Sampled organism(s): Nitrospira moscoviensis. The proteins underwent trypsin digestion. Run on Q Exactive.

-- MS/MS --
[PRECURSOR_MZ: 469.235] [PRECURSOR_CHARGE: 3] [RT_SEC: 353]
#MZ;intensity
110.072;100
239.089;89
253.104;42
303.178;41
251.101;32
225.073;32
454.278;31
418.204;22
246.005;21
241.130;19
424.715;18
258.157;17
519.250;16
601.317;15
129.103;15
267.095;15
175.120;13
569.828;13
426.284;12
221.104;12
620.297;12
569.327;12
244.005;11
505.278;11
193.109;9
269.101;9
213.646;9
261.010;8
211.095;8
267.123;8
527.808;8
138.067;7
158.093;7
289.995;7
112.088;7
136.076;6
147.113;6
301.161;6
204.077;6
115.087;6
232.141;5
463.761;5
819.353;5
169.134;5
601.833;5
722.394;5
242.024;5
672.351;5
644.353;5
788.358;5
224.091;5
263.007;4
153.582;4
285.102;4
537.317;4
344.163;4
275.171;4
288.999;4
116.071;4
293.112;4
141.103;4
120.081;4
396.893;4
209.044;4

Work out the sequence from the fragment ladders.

The precursor appears at m/z 469.235 with charge 3+; its neutral mass is 1404.683 Da.

y ladder from the C-terminus, baseline water + proton = 19.018:
y1 175.120: +156.102 = R
y2 232.141: +57.021 = G
y3 303.178: +71.037 = A
y4 418.204: +115.026 = D
y5 519.250: +101.046 = T
y6 620.297: +101.047 = T
How far from the last y ion to MH+? 785.39 = a gap that this step does not resolve

b-ion series, N-terminus onward, starting at 1.007 (a proton):
b2 258.157: +257.150 = a gap, perhaps E + K, or R + T
b4 454.278: +196.121 = a gap, perhaps P + V
b5 601.317: +147.039 = M(+15.99)
b6 672.351: +71.034 = A

From b 672.351, y 620.297 and the neutral mass: 114.05 = N

The steps fix [257.150][196.121]M(ox)ANTTDAGR, where a mass stands for residues that they leave open.

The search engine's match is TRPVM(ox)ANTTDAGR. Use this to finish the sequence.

Gap 257.150 -> TR (257.149)
Gap 196.121 -> PV (196.121)
Peptide mass: 1404.678 Da (calculated).

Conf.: 99%
Peak identities: 175.120 y1, 232.141 y2, 303.178 y3, 418.204 y4, 519.250 y5, 620.297 y6, 258.157 b2, 454.278 b4, 601.317 b5, 301.161 b5 2+, 672.351 b6, 158.093 y1-NH3, 788.358 y8-NH3, 241.130 b2-NH3, 537.317 b5-CH4SO, 722.394 b7-CH4SO, 426.284 a4, 644.353 a6, 344.163 int PVM(ox), 112.088 immonium R-NH3